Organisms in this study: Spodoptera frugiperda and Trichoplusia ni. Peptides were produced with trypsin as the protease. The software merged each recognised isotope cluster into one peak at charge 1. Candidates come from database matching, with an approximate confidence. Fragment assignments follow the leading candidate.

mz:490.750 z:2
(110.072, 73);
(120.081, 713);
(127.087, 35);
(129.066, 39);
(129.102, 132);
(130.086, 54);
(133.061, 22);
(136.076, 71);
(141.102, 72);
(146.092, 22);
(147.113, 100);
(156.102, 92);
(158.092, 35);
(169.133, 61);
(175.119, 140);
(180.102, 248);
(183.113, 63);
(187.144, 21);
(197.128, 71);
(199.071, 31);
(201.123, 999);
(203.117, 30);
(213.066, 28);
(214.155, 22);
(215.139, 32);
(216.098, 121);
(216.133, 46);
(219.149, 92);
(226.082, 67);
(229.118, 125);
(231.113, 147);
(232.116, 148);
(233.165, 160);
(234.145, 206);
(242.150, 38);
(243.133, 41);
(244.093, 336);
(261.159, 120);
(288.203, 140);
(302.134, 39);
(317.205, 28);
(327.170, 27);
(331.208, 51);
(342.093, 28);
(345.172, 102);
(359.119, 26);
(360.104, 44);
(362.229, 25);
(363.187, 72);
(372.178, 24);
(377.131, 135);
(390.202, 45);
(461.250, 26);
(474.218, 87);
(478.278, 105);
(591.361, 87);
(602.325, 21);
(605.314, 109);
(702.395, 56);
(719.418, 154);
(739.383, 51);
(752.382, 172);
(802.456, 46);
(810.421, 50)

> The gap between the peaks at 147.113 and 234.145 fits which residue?
Here the gap is 87.032, a match for serine (S) with its residue mass of 87.032.

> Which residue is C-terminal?
K = lysine.

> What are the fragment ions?
immonium F 120.08
y(1)-H2O 129.10
y(1)-NH3 130.09
y(1) 147.11
a(2) 201.12
int LE-CO 215.14
y(2)-H2O 216.13
b(2) 229.12
int IF-CO 233.17
y(2) 234.15
int LE 243.13
int IF 261.16
y(3) 363.19
int LEE 372.18
int FLE 390.20
y(4)-H2O 474.22
y(5) 605.31
y(6) 752.38

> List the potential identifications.
DIFLEESK
Posterior probability: 0.98

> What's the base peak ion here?
The ion a(2) gives the peak at m/z 201.123; it corresponds to the first 2 residues (DI), charge 1+, minus CO.